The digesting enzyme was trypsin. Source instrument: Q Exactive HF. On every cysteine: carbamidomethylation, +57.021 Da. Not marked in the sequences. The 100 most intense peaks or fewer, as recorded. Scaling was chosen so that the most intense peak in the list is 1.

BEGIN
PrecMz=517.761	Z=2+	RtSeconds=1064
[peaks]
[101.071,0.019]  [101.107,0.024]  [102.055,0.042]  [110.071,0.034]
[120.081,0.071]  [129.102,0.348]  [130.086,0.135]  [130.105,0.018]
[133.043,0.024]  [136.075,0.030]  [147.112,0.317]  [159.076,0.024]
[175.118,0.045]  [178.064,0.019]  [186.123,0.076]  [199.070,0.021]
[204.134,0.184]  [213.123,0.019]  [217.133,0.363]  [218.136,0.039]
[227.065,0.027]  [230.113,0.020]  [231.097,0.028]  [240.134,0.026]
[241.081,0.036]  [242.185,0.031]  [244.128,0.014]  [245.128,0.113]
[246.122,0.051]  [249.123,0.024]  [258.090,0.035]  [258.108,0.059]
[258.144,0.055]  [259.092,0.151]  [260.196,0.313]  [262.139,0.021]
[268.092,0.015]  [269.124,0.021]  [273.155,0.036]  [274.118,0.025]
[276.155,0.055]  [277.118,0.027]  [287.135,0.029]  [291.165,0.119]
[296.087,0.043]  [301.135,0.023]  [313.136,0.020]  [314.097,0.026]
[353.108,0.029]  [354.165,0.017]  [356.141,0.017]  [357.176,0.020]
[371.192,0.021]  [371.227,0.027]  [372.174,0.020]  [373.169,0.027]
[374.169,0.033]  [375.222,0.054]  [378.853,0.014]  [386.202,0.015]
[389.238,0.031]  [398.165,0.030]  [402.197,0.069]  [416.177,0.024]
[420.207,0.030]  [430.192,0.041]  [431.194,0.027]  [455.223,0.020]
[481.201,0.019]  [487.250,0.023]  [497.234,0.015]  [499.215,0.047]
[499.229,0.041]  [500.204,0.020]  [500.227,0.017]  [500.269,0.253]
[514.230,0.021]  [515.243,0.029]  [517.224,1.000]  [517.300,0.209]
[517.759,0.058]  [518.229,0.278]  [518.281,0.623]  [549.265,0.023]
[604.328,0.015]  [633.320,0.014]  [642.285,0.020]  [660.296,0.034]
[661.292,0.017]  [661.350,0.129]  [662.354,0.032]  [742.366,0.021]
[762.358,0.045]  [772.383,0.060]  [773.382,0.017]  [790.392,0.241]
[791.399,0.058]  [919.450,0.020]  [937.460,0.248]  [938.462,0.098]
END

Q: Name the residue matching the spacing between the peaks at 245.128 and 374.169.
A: The difference is 129.041, which corresponds to glutamate (E), residue mass 129.043.

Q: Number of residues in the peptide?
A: 9 residues in total.

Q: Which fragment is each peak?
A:
101.071 → imm(Q)
101.107 → imm(K)
102.055 → imm(E)
120.081 → imm(F)
129.102 → y1-H2O
130.086 → y1-NH3
130.105 → y1-H2O isotope
147.112 → y1
217.133 → a2
218.136 → a2 isotope
245.128 → b2
258.144 → y2-H2O
269.124 → internal GTQ-H2O
276.155 → y2
287.135 → internal GTQ
357.176 → internal QVE
374.169 → b3
375.222 → y3
386.202 → internal GTQV
416.177 → internal EGTQ
514.230 → b5-H2O
517.759 → precursor^2
604.328 → y5
642.285 → b6-H2O
660.296 → b6
661.350 → y6
662.354 → y6 isotope
772.383 → y7-H2O
773.382 → y7-H2O isotope
790.392 → y7
791.399 → y7 isotope
919.450 → y8-H2O
937.460 → y8
938.462 → y8 isotope

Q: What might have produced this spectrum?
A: {"PFEGTQVEK": "very strong, 99%"}

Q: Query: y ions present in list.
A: y1, y2, y3, y5, y6, y7 and y8.

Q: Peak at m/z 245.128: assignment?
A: m/z 245.128 is assigned as b2, that is, the first 2 residues (PF), charge 1+.